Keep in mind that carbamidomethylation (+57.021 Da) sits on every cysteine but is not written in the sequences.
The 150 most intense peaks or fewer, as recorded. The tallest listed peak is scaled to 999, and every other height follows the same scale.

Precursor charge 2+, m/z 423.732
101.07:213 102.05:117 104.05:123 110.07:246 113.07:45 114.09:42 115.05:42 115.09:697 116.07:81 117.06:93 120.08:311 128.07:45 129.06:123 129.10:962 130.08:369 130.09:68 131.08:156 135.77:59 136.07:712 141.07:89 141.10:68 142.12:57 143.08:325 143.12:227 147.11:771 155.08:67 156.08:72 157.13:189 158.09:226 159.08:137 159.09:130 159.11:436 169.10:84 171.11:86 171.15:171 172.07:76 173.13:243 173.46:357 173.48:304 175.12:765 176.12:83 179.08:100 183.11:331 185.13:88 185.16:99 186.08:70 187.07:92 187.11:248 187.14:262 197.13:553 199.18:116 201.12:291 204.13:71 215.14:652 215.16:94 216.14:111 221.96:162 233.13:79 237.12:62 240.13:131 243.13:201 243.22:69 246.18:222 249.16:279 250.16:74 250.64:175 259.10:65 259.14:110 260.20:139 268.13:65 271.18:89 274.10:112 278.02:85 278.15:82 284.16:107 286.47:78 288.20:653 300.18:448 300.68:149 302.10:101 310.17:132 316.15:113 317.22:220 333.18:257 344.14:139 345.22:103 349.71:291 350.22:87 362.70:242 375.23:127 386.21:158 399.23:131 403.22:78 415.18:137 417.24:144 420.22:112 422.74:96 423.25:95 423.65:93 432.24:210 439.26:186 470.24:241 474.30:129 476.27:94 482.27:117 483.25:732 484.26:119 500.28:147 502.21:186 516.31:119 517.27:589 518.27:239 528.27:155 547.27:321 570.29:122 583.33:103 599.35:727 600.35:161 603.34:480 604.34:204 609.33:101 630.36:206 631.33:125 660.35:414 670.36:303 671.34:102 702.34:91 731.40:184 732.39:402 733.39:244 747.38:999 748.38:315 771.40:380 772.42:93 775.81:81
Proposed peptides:
- VSLDDAVK | secure
Intensity explained: 20%
Bond coverage: 7 of 7
Protein's organism: Labeo rohita
Fragment matches: 147.11 [y1+] | 246.18 [y2+] | 317.22 [y3+] | 432.24 [y4+] | 547.27 [y5+] | 660.35 [y6+] | 747.38 [y7+] | 187.11 [b2+] | 129.10 [y1-H2O+] | 130.08 [y1-NH3+] | 169.10 [b2-H2O+] | 159.11 [a2+] | 748.38 [y7+ isotope]
Probably co-isolated: GAVSALTSLHGTR, 3+, precursor 423.90. Ions: 129.06 [b2+] | 175.12 [y1+] | 333.18 [y3+] | 470.24 [y4+] | 583.33 [y5+] | 670.36 [y6+] | 771.40 [y7+]

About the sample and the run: Origin (species): Labeo rohita. Recorded for this sample: material: intestine tissue; treatment: vehicle (PBS injection); time: 48 hours post infection. Peptides were generated by digestion with trypsin. Run on Orbitrap Fusion, fragmented with HCD.